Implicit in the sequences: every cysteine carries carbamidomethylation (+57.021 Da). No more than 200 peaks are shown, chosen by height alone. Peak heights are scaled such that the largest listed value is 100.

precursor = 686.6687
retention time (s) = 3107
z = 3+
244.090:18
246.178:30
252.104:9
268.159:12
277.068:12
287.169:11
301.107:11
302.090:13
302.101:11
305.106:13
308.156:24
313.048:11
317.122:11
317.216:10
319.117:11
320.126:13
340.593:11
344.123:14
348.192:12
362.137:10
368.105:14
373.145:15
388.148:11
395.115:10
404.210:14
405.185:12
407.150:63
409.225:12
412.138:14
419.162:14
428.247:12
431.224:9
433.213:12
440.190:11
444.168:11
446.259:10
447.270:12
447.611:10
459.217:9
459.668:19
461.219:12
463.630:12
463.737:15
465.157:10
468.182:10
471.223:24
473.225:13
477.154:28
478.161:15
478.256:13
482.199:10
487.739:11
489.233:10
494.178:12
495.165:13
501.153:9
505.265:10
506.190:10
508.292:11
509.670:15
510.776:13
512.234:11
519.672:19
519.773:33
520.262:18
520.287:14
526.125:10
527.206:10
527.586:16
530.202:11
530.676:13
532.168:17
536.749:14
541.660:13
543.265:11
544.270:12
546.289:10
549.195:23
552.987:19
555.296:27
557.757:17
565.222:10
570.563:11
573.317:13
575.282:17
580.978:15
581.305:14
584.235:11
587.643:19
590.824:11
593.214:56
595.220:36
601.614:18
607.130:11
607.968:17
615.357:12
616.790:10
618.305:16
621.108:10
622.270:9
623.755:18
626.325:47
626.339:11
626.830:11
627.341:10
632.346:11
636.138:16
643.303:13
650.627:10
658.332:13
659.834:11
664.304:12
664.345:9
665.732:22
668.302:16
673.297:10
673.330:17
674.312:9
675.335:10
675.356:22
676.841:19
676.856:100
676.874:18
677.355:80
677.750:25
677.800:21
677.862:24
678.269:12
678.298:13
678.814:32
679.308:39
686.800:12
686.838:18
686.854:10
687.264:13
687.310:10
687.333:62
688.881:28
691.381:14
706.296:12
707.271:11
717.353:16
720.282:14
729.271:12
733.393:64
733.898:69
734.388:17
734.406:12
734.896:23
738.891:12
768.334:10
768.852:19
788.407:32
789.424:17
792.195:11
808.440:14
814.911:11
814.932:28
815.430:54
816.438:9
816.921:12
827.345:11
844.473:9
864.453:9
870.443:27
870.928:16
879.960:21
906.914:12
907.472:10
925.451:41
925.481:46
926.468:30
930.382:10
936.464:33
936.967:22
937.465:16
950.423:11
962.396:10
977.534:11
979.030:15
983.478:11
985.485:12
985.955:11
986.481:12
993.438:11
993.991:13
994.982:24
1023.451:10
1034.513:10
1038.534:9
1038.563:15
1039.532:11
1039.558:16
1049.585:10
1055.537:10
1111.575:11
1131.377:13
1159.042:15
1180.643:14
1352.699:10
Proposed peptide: AN[+0.9840]DQYLTAAAIHNLDEAVK
Probability: 0.65
Other possibilities: AN[+0.9840]DQYLTAAALHNLDEAVK, probability 0.30
I/L variants: identical fragment masses.
Neutral mass: 2056.984 Da
Assigned peaks (top candidate): 246.178 y2, 302.090 b3, 317.216 y3, 407.150 int DQY, 412.138 b4-H2O, 428.247 y4-H2O, 446.259 y4, 510.776 y9-H2O 2+, 519.773 y9 2+, 543.265 y5-H2O, 546.289 y10-H2O 2+, 555.296 y10 2+, 565.222 a5, 590.824 y11 2+, 593.214 b5, 626.339 y12 2+, 676.856 y13 2+, 677.355 y13 2+ isotope, 677.862 y13 2+ 2nd isotope, 678.298 a6, 706.296 b6, 733.393 y14 2+, 733.898 y14 2+ isotope, 734.406 y14 2+ 2nd isotope, 788.407 y7, 814.932 y15 2+, 815.430 y15 2+ isotope, 870.443 y16-NH3 2+, 906.914 b17 2+, 907.472 y8-H2O, 925.481 y8, 936.464 y17 2+, 936.967 y17 2+ isotope, 937.465 y17 2+ 2nd isotope, 985.485 y18-NH3 2+, 993.991 y18 2+, 1038.563 y9, 1039.558 y9 isotope, 1180.643 y11, 1352.699 y13

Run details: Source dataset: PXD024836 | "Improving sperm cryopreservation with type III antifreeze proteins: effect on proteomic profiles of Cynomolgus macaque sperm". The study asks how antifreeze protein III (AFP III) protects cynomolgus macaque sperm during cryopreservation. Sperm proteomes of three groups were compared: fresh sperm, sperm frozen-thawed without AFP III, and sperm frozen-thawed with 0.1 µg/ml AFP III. Sample details: organism: Macaca fascicularis; material: sperm. The peptides come from proteins digested with trypsin. Instrument | timsTOF Pro.